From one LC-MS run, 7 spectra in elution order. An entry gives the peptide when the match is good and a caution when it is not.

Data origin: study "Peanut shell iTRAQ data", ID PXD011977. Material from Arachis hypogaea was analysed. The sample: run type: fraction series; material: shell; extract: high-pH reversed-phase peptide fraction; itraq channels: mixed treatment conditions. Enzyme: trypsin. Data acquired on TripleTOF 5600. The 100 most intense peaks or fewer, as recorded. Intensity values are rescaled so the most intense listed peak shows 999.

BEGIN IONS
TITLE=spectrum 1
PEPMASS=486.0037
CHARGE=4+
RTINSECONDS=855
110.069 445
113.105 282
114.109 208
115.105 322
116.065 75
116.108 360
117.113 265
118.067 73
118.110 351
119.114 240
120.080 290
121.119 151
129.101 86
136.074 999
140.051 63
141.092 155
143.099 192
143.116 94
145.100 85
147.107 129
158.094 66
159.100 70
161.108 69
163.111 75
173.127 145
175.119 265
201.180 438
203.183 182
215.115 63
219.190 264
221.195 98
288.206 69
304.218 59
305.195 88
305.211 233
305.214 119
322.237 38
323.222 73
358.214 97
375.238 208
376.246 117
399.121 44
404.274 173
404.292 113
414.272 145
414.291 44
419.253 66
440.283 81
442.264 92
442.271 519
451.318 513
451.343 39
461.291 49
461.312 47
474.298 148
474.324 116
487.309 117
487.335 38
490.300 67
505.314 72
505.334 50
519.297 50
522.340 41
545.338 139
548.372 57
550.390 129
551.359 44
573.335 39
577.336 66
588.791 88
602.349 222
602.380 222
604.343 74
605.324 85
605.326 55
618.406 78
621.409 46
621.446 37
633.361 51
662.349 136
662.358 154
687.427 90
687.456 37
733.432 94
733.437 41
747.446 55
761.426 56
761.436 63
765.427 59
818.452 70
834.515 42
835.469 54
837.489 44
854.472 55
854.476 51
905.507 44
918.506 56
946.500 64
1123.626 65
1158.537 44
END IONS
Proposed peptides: {"(itraq8)-HYGVGQNDYGAVSLR via the M+1 peak": "80%", "(itraq8)-HYGVGQN(deam)DYGAVSLR": "20%"}
The extra dalton could be deamidation or an isotope peak.
Neutral mass: 1939.986 Da (M+1 peak)
Fragment annotation, taking the likeliest candidate: 175.12 -> y1; 288.21 -> y2; 375.24 -> y3; 474.30 -> y4; 545.34 -> y5; 765.43 -> y7; 442.27 -> b1; 605.33 -> b2; 662.36 -> b3; 761.43 -> b4; 818.45 -> b5; 946.50 -> b6; 158.09 -> y1-17; 358.21 -> y3-17; 1158.54 -> b8-17; 414.27 -> a1; 577.34 -> a2; 733.43 -> a4; 918.51 -> a6; 110.07 -> immonium H; 136.07 -> immonium Y; 305.21 -> intact tag; 113.11 -> tag reporter; 114.11 -> tag reporter; 115.11 -> tag reporter; 116.11 -> tag reporter; 117.11 -> tag reporter; 118.11 -> tag reporter; 119.11 -> tag reporter; 121.12 -> tag reporter

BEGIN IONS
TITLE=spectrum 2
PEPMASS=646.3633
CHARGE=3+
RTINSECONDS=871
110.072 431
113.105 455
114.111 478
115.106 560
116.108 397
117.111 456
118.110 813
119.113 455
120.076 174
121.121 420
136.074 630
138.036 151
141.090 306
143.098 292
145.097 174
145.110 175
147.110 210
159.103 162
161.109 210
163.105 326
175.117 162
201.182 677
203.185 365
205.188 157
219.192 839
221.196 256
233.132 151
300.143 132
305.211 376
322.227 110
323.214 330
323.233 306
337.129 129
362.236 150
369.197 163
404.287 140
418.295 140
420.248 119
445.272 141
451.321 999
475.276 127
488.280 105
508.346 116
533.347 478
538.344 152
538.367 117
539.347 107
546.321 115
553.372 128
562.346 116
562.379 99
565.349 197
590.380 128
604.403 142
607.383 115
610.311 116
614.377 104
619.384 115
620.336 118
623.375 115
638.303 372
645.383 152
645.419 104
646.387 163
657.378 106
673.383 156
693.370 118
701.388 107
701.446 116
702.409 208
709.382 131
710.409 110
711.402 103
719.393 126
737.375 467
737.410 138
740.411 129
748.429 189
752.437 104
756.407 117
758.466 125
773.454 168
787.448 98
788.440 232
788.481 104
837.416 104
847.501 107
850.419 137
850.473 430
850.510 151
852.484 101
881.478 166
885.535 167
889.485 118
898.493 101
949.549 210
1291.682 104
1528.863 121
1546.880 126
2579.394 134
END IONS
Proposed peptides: {"(itraq8)-GM(ox)EVLVAQSYSK(itraq8) via the M+1 peak": "99%"}
Elemental formula: C71[13C]14H142N20[15N]2O26S | Theoretical neutral mass: 1935.0597 Da | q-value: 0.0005 | Neutral mass: 1936.068 Da (M+1 peak) | Order not shown by the fragments: M2-E3, A7-Q8, S9-Y10
Fragment annotation: 451.32 -> y1; 538.34 -> y2; 788.44 -> y4; 362.24 -> b1; 638.30 -> b3; 737.38 -> b4; 850.47 -> b5; 949.55 -> b6; 898.49 -> y5-18; 445.27 -> b2-64; 673.38 -> b4-64; 885.54 -> b6-64; 610.31 -> a3; 709.38 -> a4; 136.07 -> immonium Y; 305.21 -> intact tag; 113.11 -> tag reporter; 114.11 -> tag reporter; 115.11 -> tag reporter; 116.11 -> tag reporter; 117.11 -> tag reporter; 118.11 -> tag reporter; 119.11 -> tag reporter; 121.12 -> tag reporter; 539.35 -> y2 isotope

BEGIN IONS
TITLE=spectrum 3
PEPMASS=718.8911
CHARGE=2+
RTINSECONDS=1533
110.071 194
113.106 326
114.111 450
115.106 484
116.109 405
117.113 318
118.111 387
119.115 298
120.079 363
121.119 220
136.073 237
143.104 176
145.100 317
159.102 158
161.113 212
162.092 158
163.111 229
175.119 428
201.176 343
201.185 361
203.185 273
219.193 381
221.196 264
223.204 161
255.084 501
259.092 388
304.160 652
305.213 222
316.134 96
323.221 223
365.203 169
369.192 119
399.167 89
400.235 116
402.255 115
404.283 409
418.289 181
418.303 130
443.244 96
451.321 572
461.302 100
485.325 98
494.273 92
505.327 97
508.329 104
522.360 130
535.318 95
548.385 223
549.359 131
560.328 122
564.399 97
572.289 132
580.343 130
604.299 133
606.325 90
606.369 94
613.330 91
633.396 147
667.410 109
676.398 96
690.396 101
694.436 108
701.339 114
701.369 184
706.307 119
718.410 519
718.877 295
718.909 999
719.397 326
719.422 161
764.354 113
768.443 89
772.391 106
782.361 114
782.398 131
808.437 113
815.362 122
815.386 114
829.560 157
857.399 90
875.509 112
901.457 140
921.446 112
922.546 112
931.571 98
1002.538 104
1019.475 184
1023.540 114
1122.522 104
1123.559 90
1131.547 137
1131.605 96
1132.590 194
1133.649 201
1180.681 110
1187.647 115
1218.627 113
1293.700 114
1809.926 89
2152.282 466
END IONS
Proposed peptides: {"(itraq8)-LSILAESN(deam)ER": "75%"}
Neutral mass: 1435.768 Da
Fragment annotation: 175.12 -> y1; 304.16 -> y2; 706.31 -> y6; 418.30 -> b1; 505.33 -> b2; 931.57 -> b6; 1133.65 -> b8; 305.21 -> intact tag; 113.11 -> tag reporter; 114.11 -> tag reporter; 115.11 -> tag reporter; 116.11 -> tag reporter; 117.11 -> tag reporter; 118.11 -> tag reporter; 119.12 -> tag reporter; 121.12 -> tag reporter

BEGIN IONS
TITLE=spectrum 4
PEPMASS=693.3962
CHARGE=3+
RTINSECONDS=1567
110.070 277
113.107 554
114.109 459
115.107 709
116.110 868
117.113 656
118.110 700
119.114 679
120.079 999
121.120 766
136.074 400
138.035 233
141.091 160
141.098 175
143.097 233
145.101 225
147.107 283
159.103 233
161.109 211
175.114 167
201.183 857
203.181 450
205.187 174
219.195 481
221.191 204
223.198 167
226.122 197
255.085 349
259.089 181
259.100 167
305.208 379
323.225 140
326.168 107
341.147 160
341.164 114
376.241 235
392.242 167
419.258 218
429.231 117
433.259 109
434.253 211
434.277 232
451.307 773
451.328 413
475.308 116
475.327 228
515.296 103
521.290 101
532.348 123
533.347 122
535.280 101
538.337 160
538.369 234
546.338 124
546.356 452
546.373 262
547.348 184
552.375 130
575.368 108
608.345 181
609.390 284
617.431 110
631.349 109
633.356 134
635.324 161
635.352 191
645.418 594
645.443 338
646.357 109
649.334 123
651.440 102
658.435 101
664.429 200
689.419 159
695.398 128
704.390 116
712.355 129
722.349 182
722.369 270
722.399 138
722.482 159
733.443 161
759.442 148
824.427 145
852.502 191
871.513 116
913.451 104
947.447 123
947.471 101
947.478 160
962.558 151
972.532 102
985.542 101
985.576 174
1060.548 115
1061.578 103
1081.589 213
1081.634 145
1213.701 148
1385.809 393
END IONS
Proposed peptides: {"(itraq8)-AVAVPENIEELGTK(itraq8)": "90%"}
Elemental formula: C78[13C]14H156N22[15N]2O29 | Theoretical neutral mass: 2077.1880 Da | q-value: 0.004 | Neutral mass: 2077.167 Da | Order not shown by the fragments: A1-V2, P5-E6, I8-E10
Fragment annotation: 451.33 -> y1; 552.38 -> y2; 609.39 -> y3; 722.48 -> y4; 475.33 -> b2; 546.36 -> b3; 645.42 -> b4; 871.51 -> b6; 985.58 -> b7; 962.56 -> y6-18; 1081.63 -> b8-17; 617.43 -> a4; 113.11 -> tag reporter; 114.11 -> tag reporter; 115.11 -> tag reporter; 116.11 -> tag reporter; 117.11 -> tag reporter; 118.11 -> tag reporter; 119.11 -> tag reporter; 121.12 -> tag reporter

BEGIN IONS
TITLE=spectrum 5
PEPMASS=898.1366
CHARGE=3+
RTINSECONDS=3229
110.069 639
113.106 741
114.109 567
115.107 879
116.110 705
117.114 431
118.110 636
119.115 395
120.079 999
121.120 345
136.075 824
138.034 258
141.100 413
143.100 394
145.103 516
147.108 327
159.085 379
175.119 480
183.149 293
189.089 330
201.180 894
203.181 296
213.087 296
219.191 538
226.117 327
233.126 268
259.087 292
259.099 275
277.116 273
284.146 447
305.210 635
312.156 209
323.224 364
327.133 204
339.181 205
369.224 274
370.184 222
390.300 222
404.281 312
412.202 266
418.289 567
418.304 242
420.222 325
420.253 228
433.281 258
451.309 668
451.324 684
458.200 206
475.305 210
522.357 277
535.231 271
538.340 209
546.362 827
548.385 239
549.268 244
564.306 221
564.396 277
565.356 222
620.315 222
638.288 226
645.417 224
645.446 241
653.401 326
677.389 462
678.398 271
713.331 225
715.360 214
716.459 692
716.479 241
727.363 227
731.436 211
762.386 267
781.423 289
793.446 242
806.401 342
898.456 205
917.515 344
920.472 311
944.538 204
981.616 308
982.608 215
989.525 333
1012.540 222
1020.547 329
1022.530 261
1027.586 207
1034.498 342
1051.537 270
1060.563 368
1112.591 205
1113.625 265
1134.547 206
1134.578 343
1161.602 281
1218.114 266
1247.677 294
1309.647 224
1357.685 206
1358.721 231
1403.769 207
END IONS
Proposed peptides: {"(itraq8)-QMIDLDNLAFAQGGLFMAK(itraq8) via the M+1 peak": "40%", "(itraq8)-QMLDLDNLAFAQGGLFMAK(itraq8) via the M+1 peak": "40%", "(itraq8)-QMIDLDNLAFAQ(deam)GGLFMAK(itraq8)": "5%"}
Neutral mass: 2691.388 Da (M+1 peak)
Fragment annotation, taking the likeliest candidate: 451.32 -> y1; 522.36 -> y2; 653.40 -> y3; 1027.59 -> y7; 433.28 -> b1; 564.31 -> b2; 677.39 -> b3; 1020.55 -> b6; 1134.58 -> b7; 1247.68 -> b8; 113.11 -> tag reporter; 114.11 -> tag reporter; 115.11 -> tag reporter; 116.11 -> tag reporter; 117.11 -> tag reporter; 118.11 -> tag reporter; 119.12 -> tag reporter; 121.12 -> tag reporter; 678.40 -> b3 isotope

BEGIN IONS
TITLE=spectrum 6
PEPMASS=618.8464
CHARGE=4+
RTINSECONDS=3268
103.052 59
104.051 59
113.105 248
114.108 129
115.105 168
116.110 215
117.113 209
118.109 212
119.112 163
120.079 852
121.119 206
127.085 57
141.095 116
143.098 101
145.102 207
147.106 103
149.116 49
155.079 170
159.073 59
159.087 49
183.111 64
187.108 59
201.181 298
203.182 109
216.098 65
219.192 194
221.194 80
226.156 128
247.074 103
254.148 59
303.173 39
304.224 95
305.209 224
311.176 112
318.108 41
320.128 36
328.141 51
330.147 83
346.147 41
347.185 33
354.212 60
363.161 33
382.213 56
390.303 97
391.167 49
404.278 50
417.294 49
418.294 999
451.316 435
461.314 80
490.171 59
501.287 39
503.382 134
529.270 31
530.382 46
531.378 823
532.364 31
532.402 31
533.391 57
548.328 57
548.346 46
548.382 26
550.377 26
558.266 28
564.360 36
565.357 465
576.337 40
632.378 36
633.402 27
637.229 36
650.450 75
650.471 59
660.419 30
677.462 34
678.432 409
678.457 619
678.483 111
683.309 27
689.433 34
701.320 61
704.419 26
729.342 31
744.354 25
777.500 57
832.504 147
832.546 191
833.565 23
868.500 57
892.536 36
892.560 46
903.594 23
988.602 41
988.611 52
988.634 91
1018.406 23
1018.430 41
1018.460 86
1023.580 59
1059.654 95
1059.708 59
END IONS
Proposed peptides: {"(itraq8)-LIFPGVGAFGNAMDVLNK(itraq8) via the M+1 peak": "65%", "(itraq8)-LIFPGVGAFGN(deam)AMDVLNK(itraq8)": "20%"}
The extra dalton could be deamidation or an isotope peak.
Neutral mass: 2471.356 Da (M+1 peak)
Fragment annotation, taking the likeliest candidate: 451.32 -> y1; 565.36 -> y2; 777.50 -> y4; 892.54 -> y5; 1023.58 -> y6; 418.29 -> b1; 531.38 -> b2; 988.61 -> b7; 1059.65 -> b8; 548.33 -> y2-17; 390.30 -> a1; 503.38 -> a2; 650.45 -> a3; 127.09 -> int PG-28; 155.08 -> int PG; 247.07 -> int MD; 254.15 -> int PGV; 318.11 -> int AMD; 104.05 -> immonium M; 305.21 -> intact tag; 113.11 -> tag reporter; 114.11 -> tag reporter; 115.11 -> tag reporter; 116.11 -> tag reporter; 117.11 -> tag reporter; 118.11 -> tag reporter; 119.11 -> tag reporter; 121.12 -> tag reporter

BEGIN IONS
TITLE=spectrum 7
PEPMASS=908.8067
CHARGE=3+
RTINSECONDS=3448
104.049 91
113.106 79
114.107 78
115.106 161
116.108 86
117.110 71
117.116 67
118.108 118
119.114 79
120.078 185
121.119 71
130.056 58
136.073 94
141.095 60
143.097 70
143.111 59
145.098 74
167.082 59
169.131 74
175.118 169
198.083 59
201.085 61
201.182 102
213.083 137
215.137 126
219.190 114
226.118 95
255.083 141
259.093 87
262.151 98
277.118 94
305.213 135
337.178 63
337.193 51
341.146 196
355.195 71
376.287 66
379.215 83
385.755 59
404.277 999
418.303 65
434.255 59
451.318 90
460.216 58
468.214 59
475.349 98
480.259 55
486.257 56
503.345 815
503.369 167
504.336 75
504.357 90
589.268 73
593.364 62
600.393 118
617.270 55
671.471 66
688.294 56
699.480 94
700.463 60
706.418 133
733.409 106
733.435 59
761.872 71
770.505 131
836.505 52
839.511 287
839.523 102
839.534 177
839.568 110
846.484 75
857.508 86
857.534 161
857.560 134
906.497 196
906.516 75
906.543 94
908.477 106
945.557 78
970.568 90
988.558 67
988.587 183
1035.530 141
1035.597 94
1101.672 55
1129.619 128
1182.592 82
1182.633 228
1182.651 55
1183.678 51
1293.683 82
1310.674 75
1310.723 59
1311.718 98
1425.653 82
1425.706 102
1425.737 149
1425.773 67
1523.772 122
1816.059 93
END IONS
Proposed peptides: {"(itraq8)-VVPVASMLTPN(deam)QFEAELLTGFR": "65%", "(itraq8)-VVPVASMLTPNQ(deam)FEAELLTGFR": "25%"}
The fragments leave the site open.
Neutral mass: 2723.398 Da
Fragment annotation, taking the likeliest candidate: 175.12 -> y1; 379.22 -> y3; 480.26 -> y4; 706.42 -> y6; 906.50 -> y8; 1035.53 -> y9; 1182.63 -> y10; 1310.67 -> y11; 1425.71 -> y12; 761.87 -> y13^2+; 404.28 -> b1; 503.35 -> b2; 600.39 -> b3; 699.48 -> b4; 770.51 -> b5; 857.53 -> b6; 988.59 -> b7; 1101.67 -> b8; 839.53 -> b6-18; 970.57 -> b7-18; 376.29 -> a1; 475.35 -> a2; 671.47 -> a4; 341.15 -> int PN(deam)Q; 355.20 -> int PVAS; 688.29 -> int PN(deam)QFEA; 305.21 -> intact tag; 113.11 -> tag reporter; 114.11 -> tag reporter; 115.11 -> tag reporter; 116.11 -> tag reporter; 117.11 -> tag reporter; 117.12 -> tag reporter; 118.11 -> tag reporter; 119.11 -> tag reporter; 121.12 -> tag reporter